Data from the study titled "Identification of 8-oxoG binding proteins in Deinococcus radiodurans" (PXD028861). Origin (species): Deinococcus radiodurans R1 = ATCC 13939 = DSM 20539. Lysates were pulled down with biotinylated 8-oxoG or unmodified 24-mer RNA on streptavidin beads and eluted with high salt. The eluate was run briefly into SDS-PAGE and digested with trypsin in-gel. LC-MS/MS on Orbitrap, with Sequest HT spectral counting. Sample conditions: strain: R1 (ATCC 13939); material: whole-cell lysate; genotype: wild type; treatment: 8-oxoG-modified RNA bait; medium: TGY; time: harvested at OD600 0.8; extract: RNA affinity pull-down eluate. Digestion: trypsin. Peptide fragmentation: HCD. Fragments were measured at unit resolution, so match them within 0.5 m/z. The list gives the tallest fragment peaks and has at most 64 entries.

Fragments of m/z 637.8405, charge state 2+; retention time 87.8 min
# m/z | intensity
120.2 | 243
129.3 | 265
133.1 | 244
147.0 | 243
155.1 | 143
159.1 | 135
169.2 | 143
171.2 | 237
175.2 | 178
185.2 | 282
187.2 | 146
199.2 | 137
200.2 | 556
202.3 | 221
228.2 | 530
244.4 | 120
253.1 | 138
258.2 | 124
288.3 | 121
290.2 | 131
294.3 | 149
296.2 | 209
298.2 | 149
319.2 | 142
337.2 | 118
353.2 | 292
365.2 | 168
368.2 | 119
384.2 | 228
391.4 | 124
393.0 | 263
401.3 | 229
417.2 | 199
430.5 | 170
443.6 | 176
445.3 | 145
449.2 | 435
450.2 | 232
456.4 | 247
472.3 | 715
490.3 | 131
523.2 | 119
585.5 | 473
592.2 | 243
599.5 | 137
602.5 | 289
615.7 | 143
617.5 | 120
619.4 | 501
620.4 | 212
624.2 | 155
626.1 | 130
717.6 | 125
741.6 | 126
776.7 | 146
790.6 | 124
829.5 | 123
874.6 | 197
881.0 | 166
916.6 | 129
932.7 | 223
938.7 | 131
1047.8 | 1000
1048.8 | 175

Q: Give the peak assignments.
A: {"175.2": "y1 +R", "401.3": "y3 +PE", "472.3": "y4 +A", "585.5": "y5 +L", "932.7": "y8 +SFL", "1047.8": "y9 +D", "228.2": "b2 +NL", "874.6": "b8", "384.2": "y3-NH3", "200.2": "a2", "120.2": "F immonium", "1048.8": "y9 isotope"}

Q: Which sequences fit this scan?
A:
* NLDSFLLAPER | 99%

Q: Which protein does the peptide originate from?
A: Cobyrinate a,c-diamide synthase (cbiA, Q9RZV2), residues 60 to 70.

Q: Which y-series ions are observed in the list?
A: y1, y3, y4, y5, y8 and y9.

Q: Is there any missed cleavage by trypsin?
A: No, none.

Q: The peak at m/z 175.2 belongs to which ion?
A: It is y1 at m/z 175.2: the last residue (R), charge 1+.